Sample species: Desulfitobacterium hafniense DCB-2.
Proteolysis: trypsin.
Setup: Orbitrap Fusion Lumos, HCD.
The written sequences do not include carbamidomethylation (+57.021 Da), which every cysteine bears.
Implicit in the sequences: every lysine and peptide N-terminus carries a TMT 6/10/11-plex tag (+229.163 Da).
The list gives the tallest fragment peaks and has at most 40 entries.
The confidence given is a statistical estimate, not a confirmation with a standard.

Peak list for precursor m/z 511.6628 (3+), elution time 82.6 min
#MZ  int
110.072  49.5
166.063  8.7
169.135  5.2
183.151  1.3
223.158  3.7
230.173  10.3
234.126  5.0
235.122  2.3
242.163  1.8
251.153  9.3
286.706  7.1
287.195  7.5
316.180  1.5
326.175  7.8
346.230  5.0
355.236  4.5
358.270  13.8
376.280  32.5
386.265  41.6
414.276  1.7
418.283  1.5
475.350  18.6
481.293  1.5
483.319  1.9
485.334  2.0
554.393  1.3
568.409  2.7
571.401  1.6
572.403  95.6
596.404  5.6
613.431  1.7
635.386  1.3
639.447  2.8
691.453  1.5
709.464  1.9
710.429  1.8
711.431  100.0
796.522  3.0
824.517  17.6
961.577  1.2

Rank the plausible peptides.
GVPIDIHPVK (near certain, 99%)

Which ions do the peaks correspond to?
110.072 Imm-H | 223.158 int(IH-CO) | 230.173 intact tag | 235.122 int(HP) | 251.153 int(IH) | 286.706 y3^2 | 287.195 b1 | 326.175 int(PID) | 355.236 y4^2 | 358.270 a2 | 376.280 y1 | 386.265 b2 | 475.350 y2 | 481.293 b7^2 | 483.319 b3 | 554.393 y3-H2O | 568.409 a4 | 572.403 y3 | 596.404 b4 | 691.453 y4-H2O | 709.464 y4 | 711.431 b5 | 796.522 a6 | 824.517 b6 | 961.577 b7